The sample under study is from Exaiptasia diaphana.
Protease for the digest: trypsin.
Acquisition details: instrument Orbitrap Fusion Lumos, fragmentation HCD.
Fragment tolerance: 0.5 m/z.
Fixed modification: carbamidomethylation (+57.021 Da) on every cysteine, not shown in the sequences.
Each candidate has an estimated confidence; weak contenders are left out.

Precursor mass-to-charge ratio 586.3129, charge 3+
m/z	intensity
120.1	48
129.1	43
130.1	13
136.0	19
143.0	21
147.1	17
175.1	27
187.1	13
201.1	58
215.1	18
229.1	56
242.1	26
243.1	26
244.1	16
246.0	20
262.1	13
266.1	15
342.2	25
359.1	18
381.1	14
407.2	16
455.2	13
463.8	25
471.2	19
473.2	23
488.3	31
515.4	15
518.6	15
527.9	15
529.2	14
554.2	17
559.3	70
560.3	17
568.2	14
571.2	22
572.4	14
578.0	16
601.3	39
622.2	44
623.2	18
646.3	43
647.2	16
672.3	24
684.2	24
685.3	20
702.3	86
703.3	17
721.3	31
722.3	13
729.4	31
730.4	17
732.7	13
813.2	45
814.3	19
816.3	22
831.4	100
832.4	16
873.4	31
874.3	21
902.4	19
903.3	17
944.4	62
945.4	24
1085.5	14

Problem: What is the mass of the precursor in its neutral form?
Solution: A neutral mass of 1755.917 Da follows from (m/z − 1.00728) × 3.

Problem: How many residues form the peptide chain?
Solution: It has 18 residues.

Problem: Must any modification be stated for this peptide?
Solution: None.

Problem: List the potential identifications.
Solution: KANAGELEAGSGLAELAR (confidence 99%)

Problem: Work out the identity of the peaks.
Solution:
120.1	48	unassigned
129.1	43	unassigned
130.1	13	unassigned
136.0	19	unassigned
143.0	21	unassigned
147.1	17	unassigned
175.1	27	y1
187.1	13	unassigned
201.1	58	unassigned
215.1	18	unassigned
229.1	56	y2-NH3
242.1	26	unassigned
243.1	26	unassigned
244.1	16	unassigned
246.0	20	y2
262.1	13	unassigned
266.1	15	unassigned
342.2	25	unassigned
359.1	18	y3
381.1	14	unassigned
407.2	16	b8^2
455.2	13	unassigned
463.8	25	unassigned
471.2	19	b10^2 or y4-NH3
473.2	23	y10^2
488.3	31	y4
515.4	15	unassigned
518.6	15	unassigned
527.9	15	unassigned
529.2	14	unassigned
554.2	17	unassigned
559.3	70	y5
560.3	17	y5 isotope
568.2	14	unassigned
571.2	22	b6
572.4	14	unassigned
578.0	16	unassigned
601.3	39	unassigned
622.2	44	unassigned
623.2	18	unassigned
646.3	43	unassigned
647.2	16	unassigned
672.3	24	y6
684.2	24	b7
685.3	20	unassigned
702.3	86	unassigned
703.3	17	unassigned
721.3	31	unassigned
722.3	13	unassigned
729.4	31	y7
730.4	17	y7 isotope
732.7	13	unassigned
813.2	45	b8
814.3	19	b8 isotope
816.3	22	y8
831.4	100	unassigned
832.4	16	unassigned
873.4	31	y9
874.3	21	y9 isotope
902.4	19	unassigned
903.3	17	unassigned
944.4	62	y10
945.4	24	y10 isotope
1085.5	14	b12